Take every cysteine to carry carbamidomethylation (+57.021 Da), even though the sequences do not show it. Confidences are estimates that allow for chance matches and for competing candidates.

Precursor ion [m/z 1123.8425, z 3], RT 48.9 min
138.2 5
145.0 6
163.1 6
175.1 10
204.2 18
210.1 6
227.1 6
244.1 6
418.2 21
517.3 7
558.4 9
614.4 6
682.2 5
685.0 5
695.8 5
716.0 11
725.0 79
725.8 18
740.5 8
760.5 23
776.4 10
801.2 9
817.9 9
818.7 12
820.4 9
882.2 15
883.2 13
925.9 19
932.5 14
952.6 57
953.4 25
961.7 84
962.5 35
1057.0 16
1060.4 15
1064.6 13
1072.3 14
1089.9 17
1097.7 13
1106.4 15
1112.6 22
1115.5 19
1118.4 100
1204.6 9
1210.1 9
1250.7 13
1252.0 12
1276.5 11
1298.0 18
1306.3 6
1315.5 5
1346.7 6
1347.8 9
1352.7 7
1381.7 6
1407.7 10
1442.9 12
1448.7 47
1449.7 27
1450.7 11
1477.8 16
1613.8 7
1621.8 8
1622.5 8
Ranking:
1. KDATAAGVNVHYYEDESAPTGTCGVCVVGGER [0.99]
Modifications: only the fixed ones
Chemical formula: C140H217N41O52S2
Calculated mass: 3368.5038 Da
Neutral mass: 3368.506 Da
Order taken from the database: K1-D2, A3-T4, G7-H11, E14-D15, S17-A18, P19-T20, G21-C23, G24-V25, C26-V27, G29-E31
Annotation:
b18++	961.7
y14++	725.0
b18-H2O++	952.6
y14+	1448.7
y14+ M+1	1449.7
b14++ or y15++	760.5
y4+	418.2
y18++ or b17++	925.9
b25++	1298.0
y28++	1477.8
b20++	1060.4
b16++	882.2
y9+	932.5
y20++	1072.3
b11+	1064.6
y12+	1250.7
y1+	175.1
y7+	776.4
b6+	558.4
b15++	817.9
y5+	517.3
b2+	244.1
b2-NH3+	227.1
b12++	614.4
y4++	210.1
b13++	695.8

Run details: The sample originates from Arabidopsis thaliana. Recorded for this sample: material: seedlings; time: 10 days old. Proteins were cut into peptides with trypsin. Acquisition instrument: Orbitrap Fusion. The fragment scans are low resolution (about ±0.5 m/z).